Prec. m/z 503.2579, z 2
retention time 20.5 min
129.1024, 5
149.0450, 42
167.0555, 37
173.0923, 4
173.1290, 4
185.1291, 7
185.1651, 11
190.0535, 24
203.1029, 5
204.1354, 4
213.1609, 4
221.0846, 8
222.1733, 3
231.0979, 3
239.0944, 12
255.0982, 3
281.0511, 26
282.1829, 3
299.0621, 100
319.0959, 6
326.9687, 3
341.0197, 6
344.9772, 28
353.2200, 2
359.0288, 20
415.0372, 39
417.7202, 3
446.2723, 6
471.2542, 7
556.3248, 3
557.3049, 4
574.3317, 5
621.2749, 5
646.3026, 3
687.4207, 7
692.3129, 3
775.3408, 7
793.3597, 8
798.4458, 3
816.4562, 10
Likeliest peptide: [+42.0106]-M[+15.9949]ELQK[+114.0429]GK
Match confidence: very likely
Could also be: none
Chemical formula: C41H72N12O15S
Theoretical neutral mass: 1004.4961 Da
Matched intensity: 18%
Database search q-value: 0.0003
Observed mass: 1004.501 Da
Residues whose order the peaks leave open: G6-K7
Annotated peaks: [(129.1024, "y1-H2O"), (190.0535, "b1"), (204.1354, "y2"), (255.0982, "b2-CH4SO"), (319.0959, "b2"), (446.2723, "y3"), (471.2542, "p-CH4SO++"), (556.3248, "y4-H2O"), (557.3049, "y4-NH3"), (574.3317, "y4"), (687.4207, "y5"), (798.4458, "y6-H2O"), (816.4562, "y6")]

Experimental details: The analysed material came from Homo sapiens. Experimental condition: strain: HAP1; material: cells; dose: 5 µM; time: 4 hours; extract: diGly (ubiquitin remnant) peptide enrichment. Protein digestion was performed with trypsin. Fragmentation: HCD; instrument: Q Exactive Plus.